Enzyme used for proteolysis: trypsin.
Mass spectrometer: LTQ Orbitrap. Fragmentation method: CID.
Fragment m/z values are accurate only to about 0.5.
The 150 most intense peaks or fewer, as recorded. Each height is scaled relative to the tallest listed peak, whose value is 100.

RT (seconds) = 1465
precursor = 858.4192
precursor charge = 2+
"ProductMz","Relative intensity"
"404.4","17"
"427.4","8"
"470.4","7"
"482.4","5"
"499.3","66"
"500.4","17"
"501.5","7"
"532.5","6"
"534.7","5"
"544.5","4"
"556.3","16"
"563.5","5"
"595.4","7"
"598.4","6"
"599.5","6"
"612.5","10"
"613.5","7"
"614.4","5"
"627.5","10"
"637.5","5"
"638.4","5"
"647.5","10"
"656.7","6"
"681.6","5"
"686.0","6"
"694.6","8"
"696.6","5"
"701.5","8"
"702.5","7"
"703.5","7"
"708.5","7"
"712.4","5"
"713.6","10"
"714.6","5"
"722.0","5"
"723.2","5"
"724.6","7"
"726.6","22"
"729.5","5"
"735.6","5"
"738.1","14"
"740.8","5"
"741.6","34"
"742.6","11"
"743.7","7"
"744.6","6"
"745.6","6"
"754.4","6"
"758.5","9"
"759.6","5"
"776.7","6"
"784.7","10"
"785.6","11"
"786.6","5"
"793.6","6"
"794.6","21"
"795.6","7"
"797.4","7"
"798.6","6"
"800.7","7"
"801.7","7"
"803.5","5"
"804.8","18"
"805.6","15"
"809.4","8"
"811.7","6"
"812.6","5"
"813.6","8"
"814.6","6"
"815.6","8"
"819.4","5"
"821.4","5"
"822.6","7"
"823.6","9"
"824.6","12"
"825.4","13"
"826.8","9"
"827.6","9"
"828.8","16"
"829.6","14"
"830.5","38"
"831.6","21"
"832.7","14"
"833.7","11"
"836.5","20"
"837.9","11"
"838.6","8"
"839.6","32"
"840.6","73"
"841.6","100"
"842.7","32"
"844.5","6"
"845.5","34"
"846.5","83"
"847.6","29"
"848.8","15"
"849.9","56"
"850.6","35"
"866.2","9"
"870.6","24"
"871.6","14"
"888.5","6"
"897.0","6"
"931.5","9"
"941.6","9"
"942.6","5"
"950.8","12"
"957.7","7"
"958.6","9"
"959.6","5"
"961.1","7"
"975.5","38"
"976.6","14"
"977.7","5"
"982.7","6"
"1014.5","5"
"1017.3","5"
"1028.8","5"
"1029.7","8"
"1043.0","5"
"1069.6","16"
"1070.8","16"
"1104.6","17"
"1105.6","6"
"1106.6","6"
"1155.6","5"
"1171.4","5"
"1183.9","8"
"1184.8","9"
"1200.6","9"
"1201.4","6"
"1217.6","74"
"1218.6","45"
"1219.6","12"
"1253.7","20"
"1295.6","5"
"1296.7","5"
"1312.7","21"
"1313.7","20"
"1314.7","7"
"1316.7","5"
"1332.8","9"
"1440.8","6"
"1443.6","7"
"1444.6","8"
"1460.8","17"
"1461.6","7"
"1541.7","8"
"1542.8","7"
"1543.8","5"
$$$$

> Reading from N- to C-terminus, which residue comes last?
That is arginine (R).

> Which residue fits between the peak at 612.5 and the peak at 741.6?
The residue matching the gap of 129.1 is glutamate (E), residue mass 129.0.

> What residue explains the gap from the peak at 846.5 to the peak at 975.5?
The peaks are 129.0 apart, matching glutamate (E) with residue mass 129.0.

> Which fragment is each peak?
404.4 = y3, 647.5 = y5, 846.5 = y7, 975.5 = y8, 1104.6 = y9, 1217.6 = y10, 1332.8 = y11, 1460.8 = y12, 499.3 = b4, 612.5 = b5, 741.6 = b6, 870.6 = b7, 941.6 = b8, 1069.6 = b9, 1312.7 = b11, 1440.8 = b12, 1541.7 = b13, 758.5 = y6-NH3, 482.4 = b4-NH3, 595.4 = b5-NH3, 724.6 = b6-NH3, 1295.6 = b11-NH3, 713.6 = a6, 849.9 = precursor-H2O^2, 500.4 = b4 isotope, 742.6 = b6 isotope, 759.6 = y6-NH3 isotope, 847.6 = y7 isotope, 871.6 = b7 isotope, 942.6 = b8 isotope, 976.6 = y8 isotope, 1105.6 = y9 isotope, 1218.6 = y10 isotope, 1296.7 = b11-NH3 isotope, 1313.7 = b11 isotope, 1542.8 = b13 isotope

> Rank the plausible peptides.
VRQDLEEAQNEQTR
How sure: confident
Not ruled out: -

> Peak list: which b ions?
b4, b5, b6, b7, b8, b9, b11, b12 and b13.

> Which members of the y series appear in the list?
y3, y5, y7, y8, y9, y10, y11 and y12.

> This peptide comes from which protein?
Kinesin-like protein KIF3C (Kif3c, O35066), residues 614 to 627.